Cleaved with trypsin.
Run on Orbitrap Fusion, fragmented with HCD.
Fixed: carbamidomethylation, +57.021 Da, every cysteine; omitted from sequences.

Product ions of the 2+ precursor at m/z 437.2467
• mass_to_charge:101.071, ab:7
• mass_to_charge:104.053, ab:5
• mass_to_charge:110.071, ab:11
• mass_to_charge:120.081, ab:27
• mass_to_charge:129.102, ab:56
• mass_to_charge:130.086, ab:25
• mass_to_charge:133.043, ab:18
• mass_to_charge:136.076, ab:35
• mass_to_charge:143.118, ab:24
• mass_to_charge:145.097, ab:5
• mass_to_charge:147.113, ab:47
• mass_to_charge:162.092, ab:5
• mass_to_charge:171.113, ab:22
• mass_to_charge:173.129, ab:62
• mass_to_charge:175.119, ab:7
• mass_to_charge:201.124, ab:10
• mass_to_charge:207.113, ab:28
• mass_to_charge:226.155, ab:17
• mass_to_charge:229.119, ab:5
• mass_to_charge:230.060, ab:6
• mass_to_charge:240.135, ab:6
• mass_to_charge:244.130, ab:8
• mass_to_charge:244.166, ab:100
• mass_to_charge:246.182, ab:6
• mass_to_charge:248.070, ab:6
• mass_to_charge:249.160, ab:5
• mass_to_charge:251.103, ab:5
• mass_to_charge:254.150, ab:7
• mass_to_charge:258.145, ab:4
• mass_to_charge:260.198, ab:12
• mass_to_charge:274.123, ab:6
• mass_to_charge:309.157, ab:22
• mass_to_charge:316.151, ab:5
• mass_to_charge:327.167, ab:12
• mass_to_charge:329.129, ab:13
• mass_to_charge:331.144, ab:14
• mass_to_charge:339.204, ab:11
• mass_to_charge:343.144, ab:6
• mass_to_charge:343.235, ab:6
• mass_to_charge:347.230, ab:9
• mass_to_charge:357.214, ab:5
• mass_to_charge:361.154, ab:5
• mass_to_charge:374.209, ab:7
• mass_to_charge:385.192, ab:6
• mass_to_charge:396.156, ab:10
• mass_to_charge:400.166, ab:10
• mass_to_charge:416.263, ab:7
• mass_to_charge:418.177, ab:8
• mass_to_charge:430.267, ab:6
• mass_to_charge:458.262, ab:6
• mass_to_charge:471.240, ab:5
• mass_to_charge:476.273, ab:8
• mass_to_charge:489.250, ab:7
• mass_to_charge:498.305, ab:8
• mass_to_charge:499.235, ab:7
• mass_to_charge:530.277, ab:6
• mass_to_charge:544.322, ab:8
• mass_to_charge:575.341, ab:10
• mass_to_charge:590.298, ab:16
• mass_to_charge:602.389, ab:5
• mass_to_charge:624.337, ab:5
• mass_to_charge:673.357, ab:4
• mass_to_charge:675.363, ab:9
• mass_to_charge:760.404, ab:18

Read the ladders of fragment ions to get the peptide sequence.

Precursor m/z = 437.2467, charge = 2+, neutral mass = 872.479 Da.

In the y series, reading runs from the C-terminus and begins at water plus a proton (19.018):
y1 147.113: +128.095 = K
y2 244.166: +97.053 = P
y3 343.235: +99.069 = V
y4 430.267: +87.032 = S
y5 590.298: +160.031 = C(+57.02)
y7 760.404: +170.106 = possibly A + V, or G + L/I (order not shown)
Between the last y ion and the whole peptide (MH+): 113.08 = L/I

Partial sequence: L{170.106}CSVPK. Read L as L or I.

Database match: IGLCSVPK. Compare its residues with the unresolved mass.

The gap of 170.106 is GL, calculated 170.106.
The whole peptide comes to 872.479 Da, against 872.479 measured.

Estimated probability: 99%
Assignments: 129.10 is y1-H2O, 130.09 is y1-NH3, 133.04 is imm C(cam), 143.12 is a2, 147.11 is y1, 171.11 is b2, 226.16 is y2-H2O, 244.17 is y2, 331.14 is int. GLC, 343.14 is int. LCS-H2O, 343.24 is y3, 361.15 is int. LCS, 418.18 is int. GLCS, 430.27 is y4, 590.30 is y5, 760.40 is y7